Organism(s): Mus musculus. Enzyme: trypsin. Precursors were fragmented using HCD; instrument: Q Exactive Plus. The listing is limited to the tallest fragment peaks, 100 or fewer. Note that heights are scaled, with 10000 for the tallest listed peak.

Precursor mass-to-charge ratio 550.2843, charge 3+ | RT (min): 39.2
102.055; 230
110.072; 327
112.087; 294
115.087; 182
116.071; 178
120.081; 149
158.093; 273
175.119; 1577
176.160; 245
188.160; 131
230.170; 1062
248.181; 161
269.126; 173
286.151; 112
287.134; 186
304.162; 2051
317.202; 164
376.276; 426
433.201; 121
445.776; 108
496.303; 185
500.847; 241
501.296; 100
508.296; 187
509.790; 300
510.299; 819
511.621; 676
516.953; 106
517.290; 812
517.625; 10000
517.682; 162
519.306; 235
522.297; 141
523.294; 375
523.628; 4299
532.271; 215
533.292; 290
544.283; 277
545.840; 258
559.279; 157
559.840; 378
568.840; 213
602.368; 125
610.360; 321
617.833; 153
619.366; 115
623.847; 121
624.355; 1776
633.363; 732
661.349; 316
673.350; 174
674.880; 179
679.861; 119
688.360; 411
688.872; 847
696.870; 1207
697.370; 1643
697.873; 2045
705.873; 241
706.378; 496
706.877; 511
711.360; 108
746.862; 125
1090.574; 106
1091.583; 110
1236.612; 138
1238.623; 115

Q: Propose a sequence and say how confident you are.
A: [TMT6plex]-SFS[Phospho]K[TMT6plex]EVEER
Confidence: near certain

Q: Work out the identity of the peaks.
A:
102.055 immonium E
112.087 immonium R-NH3
120.081 immonium F
158.093 y1-NH3
175.119 y1
230.170 cleaved tag
286.151 y2-H2O
287.134 y2-NH3
304.162 y2
317.202 b1
433.201 y3
445.776 b4-H3PO4++
509.790 y6++
510.299 b5-H3PO4++
517.625 precursor-H3PO4+++
532.271 y4
533.292 b3-H3PO4
544.283 precursor-H2O+++
559.840 b6-H3PO4++
617.833 y8-H3PO4++
624.355 b7-H3PO4++
673.350 b7++
688.872 b8-H3PO4++

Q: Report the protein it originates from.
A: Eukaryotic translation initiation factor 4 gamma 1 (Eif4g1, Q6NZJ6), residues 1187 to 1195.